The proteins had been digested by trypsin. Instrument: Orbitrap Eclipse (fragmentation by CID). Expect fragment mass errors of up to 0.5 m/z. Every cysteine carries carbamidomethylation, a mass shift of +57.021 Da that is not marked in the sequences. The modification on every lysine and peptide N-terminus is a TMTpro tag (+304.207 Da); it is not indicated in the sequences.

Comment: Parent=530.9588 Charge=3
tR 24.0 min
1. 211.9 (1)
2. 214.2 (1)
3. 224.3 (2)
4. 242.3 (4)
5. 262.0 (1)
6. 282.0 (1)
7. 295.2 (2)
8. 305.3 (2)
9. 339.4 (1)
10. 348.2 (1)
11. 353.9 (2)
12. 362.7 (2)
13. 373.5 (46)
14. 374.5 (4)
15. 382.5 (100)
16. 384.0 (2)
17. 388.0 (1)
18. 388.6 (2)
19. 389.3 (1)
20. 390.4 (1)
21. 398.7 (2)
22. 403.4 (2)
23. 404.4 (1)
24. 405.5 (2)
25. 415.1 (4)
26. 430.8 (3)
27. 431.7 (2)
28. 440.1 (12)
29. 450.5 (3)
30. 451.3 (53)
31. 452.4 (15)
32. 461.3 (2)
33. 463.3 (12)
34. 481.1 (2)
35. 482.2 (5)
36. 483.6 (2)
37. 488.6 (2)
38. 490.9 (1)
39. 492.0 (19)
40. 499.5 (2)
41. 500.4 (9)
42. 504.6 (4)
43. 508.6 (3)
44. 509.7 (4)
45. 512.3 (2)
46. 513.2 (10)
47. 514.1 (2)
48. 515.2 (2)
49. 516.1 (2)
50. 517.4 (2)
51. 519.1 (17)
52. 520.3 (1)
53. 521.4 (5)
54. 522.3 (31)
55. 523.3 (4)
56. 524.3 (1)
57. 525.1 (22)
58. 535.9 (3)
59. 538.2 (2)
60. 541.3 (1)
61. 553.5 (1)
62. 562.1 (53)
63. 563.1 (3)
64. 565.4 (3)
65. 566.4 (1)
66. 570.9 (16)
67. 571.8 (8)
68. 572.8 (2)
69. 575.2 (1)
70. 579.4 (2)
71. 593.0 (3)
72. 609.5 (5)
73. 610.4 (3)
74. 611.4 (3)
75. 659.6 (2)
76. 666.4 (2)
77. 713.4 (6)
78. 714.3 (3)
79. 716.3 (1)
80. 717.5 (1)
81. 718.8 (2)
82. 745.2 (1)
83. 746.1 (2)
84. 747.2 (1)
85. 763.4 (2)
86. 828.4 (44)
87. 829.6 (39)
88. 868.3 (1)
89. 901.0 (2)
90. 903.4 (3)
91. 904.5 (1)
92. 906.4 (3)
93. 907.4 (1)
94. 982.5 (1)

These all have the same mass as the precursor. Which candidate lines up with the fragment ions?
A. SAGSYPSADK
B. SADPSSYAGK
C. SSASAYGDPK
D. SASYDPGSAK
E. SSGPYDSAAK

The answer is D, SASYDPGSAK.

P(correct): 0.99
Annotated peaks:
y(5)++ 382.5
b(9)-H2O++ 562.1
y(1) 451.3
y(5)-H2O++ 373.5
b(5) 828.4
y(2) 522.3
precursor-H2O+++ 525.1
b(7)++ 492.0
b(9)++ 570.9
y(1) isotope 452.4
y(6)++ 440.1
b(2) or b(6)++ 463.3
b(4) 713.4
y(7)++ 521.4
y(3) 609.5
y(2) isotope 523.3
b(4) isotope 714.3
y(3)++ 305.3
y(4) 666.4